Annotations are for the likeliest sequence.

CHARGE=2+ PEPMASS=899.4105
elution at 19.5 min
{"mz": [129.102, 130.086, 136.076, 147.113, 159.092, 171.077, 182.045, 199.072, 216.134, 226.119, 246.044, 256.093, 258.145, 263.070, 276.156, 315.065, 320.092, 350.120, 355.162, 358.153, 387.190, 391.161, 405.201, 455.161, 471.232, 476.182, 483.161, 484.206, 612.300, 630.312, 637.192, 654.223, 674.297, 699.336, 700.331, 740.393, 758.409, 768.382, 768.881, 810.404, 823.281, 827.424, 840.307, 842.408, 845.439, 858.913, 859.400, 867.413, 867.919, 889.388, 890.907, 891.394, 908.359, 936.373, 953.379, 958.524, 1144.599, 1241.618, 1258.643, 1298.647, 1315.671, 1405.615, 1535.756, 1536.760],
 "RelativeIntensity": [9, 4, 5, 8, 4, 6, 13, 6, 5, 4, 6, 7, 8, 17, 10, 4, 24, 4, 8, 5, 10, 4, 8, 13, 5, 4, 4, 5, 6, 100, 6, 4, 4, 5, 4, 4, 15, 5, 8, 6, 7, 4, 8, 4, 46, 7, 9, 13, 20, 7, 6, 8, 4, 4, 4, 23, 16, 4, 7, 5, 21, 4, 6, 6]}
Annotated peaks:
147.113,y1
276.156,y2
405.201,y3
630.312,y5
758.409,y6
845.439,y7
958.524,y8
1144.599,y9
1258.643,y10
1315.671,y11
1535.756,y13
768.382,y13++
263.070,b2
320.092,b3
483.161,b4
654.223,b6
840.307,b7
953.379,b8
129.102,y1-H2O
130.086,y1-NH3
258.145,y2-H2O
387.190,y3-H2O
612.300,y5-H2O
740.393,y6-H2O
827.424,y7-H2O
1241.618,y10-NH3
1298.647,y11-NH3
199.072,b2-CH4SO
256.093,b3-CH4SO
476.182,b5-CH4SO
637.192,b6-NH3
823.281,b7-NH3
889.388,b8-CH4SO
455.161,a4
867.413,prec-CH4SO++
890.907,prec-NH3++
216.134,int(SK)
226.119,int(PQ)
355.162,int(PQE)
358.153,int(GNW)
484.206,int(PQEE)
136.076,immonium Y
159.092,immonium W
768.881,y13++ 13C
867.919,prec-CH4SO++ 13C
1536.760,y13 13C
Best candidate: DM(ox)GYGNWISKPQEEK
Estimated confidence: almost certain
Elemental formula: C78H116N20O27S
Precursor error: +1.4 ppm
Intensity explained: 84%
Cleavages seen: 12 of 14
Protein: Double-stranded RNA-specific adenosine deaminase (ADAR, P55265)
Residues: 1205-1219
Order taken from the database: D1-M2, P11-Q12

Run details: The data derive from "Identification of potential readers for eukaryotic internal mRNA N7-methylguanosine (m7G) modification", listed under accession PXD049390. Taxonomy: Homo sapiens. Sample conditions: strain: HepG2; material: cell lysate; extract: biotinylated RNA probe streptavidin pull-down; fraction: gel band 03. enzyme=trypsin. Tandem mass spectra were obtained on Orbitrap Fusion Lumos.